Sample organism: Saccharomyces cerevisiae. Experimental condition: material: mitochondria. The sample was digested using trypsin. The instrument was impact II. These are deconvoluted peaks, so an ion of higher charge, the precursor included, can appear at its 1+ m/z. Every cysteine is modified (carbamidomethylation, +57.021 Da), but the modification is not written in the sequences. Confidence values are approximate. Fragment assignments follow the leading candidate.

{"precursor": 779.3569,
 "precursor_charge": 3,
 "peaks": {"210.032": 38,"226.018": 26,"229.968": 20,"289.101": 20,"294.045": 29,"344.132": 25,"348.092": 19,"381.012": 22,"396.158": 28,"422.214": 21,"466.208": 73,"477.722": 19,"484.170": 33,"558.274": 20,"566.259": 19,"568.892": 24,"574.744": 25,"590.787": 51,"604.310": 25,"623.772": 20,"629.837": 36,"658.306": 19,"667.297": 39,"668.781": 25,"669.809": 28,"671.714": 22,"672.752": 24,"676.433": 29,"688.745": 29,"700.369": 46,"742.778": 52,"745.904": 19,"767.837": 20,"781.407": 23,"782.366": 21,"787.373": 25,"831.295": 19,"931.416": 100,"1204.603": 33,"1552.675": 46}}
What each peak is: 931.416: b8, 466.208: b8(2+), 700.369: y7, 667.297: b12(2+), 623.772: b11(2+), 566.259: b10(2+)
What it could be:
1. IRQEDSSDVTDSTDSPPTSNGK, probability 60%